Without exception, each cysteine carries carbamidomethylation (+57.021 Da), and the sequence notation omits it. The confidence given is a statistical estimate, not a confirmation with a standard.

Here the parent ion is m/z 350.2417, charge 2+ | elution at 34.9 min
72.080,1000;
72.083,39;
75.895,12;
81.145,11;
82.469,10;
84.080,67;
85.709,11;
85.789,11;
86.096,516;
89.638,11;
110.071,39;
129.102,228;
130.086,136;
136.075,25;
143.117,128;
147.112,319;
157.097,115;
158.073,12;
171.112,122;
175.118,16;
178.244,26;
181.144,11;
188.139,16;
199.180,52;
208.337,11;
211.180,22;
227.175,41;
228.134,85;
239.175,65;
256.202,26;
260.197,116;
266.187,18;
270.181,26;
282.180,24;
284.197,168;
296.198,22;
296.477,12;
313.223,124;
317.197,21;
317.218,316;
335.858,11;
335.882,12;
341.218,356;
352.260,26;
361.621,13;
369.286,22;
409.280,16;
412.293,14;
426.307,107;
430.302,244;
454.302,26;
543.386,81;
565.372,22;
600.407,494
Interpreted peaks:
y1: 147.112
y2: 260.197
y3: 317.218
y4: 430.302
y5: 543.386
y6: 600.407
b2: 157.097
b3: 270.181
y1-NH3: 130.086
y4-H2O: 412.293
a2: 129.102
GL-CO internal: 143.117
GL internal: 171.112
LL-CO internal: 199.180
LL internal: 227.175
GLL internal: 284.197
GLLG internal: 341.218
Imm-V: 72.080
Imm-K-NH3: 84.080
Imm-L/I: 86.096
Leading candidate: VGLLGIK, 99%
PTMs: none
Theoretical neutral mass: 698.4691 Da
Share of listed intensity explained: 83%
Bonds covered: 6 of 6
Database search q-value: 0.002
Residues the ladder does not order: none

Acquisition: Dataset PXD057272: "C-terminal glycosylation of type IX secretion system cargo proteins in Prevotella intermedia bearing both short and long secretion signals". The sample was taken from Prevotella intermedia ATCC 25611 = DSM 20706. Sample details: strain: ATCC 25611; medium: brain-heart infusion and tryptic soy broth with hemin, vitamin K and cysteine; time: 24 h growth. Proteolysis: trypsin. The mass spectrometer was Orbitrap Fusion Lumos.